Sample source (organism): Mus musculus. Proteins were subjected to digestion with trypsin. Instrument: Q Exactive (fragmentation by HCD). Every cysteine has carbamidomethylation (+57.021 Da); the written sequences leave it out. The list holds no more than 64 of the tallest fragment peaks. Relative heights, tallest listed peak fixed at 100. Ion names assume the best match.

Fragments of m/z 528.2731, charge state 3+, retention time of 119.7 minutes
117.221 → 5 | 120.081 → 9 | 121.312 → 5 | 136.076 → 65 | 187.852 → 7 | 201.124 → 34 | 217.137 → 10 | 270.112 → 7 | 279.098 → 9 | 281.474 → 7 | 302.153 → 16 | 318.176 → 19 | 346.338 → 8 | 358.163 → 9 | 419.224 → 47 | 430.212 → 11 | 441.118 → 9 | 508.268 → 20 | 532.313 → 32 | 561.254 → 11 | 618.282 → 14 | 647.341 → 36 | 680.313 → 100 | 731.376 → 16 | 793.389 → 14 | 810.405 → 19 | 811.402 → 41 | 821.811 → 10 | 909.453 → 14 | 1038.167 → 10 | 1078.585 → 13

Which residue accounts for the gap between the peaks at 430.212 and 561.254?
Measured gap 131.042 versus residue mass 131.040: a match to methionine (M).

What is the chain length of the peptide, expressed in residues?
Length: 15 residues.

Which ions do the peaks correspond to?
y3 +NGK at 318.176, y4 +T at 419.224, y5 +I at 532.313, y6 +D at 647.341, y7 +Y at 810.405, y8 +V at 909.453, b5 at 430.212, b6 +M at 561.254, internal YD at 279.098, internal MGI at 302.153, imm Y at 136.076

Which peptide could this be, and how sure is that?
GAMGIMLVYDITNGK [very high]

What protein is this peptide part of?
Ras-related protein Rab-10 (Rab10, P61027), residues 81 to 95.

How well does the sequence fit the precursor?
Calc. m/z 528.2704, error +5.0 ppm.